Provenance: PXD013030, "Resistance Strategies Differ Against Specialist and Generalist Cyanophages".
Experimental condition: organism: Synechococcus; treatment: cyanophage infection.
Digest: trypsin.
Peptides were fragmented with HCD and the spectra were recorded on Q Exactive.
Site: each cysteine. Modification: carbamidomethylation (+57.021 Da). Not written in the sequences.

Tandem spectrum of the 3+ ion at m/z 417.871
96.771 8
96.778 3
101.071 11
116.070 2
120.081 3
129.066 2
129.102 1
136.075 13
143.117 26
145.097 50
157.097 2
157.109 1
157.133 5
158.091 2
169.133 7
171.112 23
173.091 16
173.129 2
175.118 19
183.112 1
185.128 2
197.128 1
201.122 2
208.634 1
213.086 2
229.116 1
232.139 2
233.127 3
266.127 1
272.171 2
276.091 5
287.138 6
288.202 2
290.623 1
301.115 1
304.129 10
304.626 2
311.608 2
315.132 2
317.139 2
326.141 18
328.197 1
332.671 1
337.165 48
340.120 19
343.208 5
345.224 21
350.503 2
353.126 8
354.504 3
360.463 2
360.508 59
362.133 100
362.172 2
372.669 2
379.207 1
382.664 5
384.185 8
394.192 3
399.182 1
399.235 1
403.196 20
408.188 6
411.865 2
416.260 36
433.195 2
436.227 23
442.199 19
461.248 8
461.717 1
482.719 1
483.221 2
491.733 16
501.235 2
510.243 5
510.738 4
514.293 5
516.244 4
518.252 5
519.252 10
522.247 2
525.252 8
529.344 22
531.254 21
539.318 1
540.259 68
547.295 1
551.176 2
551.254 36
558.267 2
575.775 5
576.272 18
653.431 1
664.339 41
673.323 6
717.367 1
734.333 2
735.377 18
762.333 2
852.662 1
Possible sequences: {"TAPVGGSDLAGLR, carrying a calcium ion in place of two protons (+37.947 Da) at an undetermined site": 0.90}
Identified fragments: a2 (145.097), y1-H2O (157.109), y1-NH3 (158.091), b2 (173.091), y1 (175.118), y4++ (208.634), y2 (288.202), y3-NH3 (328.197), y3 (345.224), y11+++ (360.508), y12+++ (384.185), y4-NH3 (399.235), p-H2O+++ (411.865), y4 (416.260), y9-H2O++ (433.195), y9++ (442.199), y10-NH3++ (483.221), y10++ (491.733), y5 (529.344), y11-H2O++ (531.254), y11++ (540.259), internal PVGGSD[Cation:Ca] (551.176), y12++ (575.775)